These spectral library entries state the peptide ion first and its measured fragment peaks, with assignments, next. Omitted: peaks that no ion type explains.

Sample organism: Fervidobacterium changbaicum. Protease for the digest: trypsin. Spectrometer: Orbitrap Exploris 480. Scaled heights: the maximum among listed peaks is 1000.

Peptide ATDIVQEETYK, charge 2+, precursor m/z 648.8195
(129.102 m/z, 142) = y1-H2O
(130.086 m/z, 56) = y1-NH3
(136.076 m/z, 128) = imm(Y)
(145.097 m/z, 444) = a2
(147.113 m/z, 147) = y1
(155.081 m/z, 269) = b2-H2O
(173.092 m/z, 252) = b2
(185.165 m/z, 53) = int IV-CO
(201.123 m/z, 387) = int DI-CO
(213.159 m/z, 50) = int IV
(217.082 m/z, 84) = int TD
(228.134 m/z, 81) = int VQ
(229.119 m/z, 123) = int DI
(231.097 m/z, 36) = int ET
(258.108 m/z, 41) = int QE
(270.108 m/z, 629) = b3-H2O
(288.119 m/z, 667) = b3
(310.176 m/z, 137) = y2
(330.167 m/z, 47) = int TDI
(357.178 m/z, 45) = int VQE
(373.207 m/z, 244) = a4
(401.202 m/z, 164) = b4
(411.223 m/z, 207) = y3
(486.222 m/z, 51) = int VQEE
(522.255 m/z, 44) = y4-H2O
(540.265 m/z, 139) = y4
(651.294 m/z, 67) = y5-H2O
(669.309 m/z, 240) = y5
(779.359 m/z, 111) = y6-H2O
(780.344 m/z, 251) = y6-NH3
(797.365 m/z, 630) = y6
(878.424 m/z, 44) = y7-H2O
(896.434 m/z, 1000) = y7
(1009.515 m/z, 224) = y8
(1124.543 m/z, 352) = y9
Confidence: 99%

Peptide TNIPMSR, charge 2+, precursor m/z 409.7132
(158.093 m/z, 75) = y1-NH3
(175.119 m/z, 406) = y1
(188.103 m/z, 80) = a2
(216.098 m/z, 796) = b2
(245.626 m/z, 86) = y4²⁺
(393.192 m/z, 70) = y3
(472.236 m/z, 55) = y4-H2O
(473.223 m/z, 71) = y4-NH3
(490.244 m/z, 1000) = y4
(603.330 m/z, 191) = y5
(717.365 m/z, 54) = y6
Confidence: 99%